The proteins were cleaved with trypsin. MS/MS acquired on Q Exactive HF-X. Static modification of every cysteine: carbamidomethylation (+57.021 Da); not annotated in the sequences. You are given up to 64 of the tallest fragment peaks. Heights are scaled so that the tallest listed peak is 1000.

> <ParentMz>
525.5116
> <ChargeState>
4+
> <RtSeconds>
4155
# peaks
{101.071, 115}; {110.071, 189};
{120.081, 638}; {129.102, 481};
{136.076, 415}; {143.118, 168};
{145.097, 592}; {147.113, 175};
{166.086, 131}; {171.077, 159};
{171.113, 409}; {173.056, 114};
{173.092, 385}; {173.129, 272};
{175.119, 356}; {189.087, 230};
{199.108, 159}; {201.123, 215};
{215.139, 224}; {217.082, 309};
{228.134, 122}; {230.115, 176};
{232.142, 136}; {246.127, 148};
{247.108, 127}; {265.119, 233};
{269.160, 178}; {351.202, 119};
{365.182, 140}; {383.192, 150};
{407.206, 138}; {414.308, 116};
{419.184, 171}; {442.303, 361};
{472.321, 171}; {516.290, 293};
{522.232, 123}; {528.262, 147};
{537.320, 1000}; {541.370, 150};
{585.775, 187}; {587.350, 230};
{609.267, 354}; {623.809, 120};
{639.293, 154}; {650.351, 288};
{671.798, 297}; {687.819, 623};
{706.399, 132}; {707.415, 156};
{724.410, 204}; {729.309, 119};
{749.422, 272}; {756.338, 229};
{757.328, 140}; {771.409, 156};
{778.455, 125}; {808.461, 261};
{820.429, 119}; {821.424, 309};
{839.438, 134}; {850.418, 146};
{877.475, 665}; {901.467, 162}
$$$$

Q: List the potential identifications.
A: KITVVTDGDDDTDHDALLR [0.99]

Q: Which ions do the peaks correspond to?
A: 110.071 H immonium; 175.119 y1; 414.308 a4; 442.303 b4; 472.321 y4; 528.262 y9(2+); 541.370 b5; 585.775 y10(2+); 587.350 y5; 671.798 y12(2+); 706.399 y6-H2O; 724.410 y6; 729.309 y13(2+); 821.424 y7-H2O; 839.438 y7

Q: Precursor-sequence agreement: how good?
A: Error in ppm: -0.3 (calculated m/z 525.5117).

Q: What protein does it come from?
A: FERM domain-containing protein (DPMN_091496, A0A9D4R008, Dreissena polymorpha), residues 947 to 965 (other genes whose proteins hold it: 1).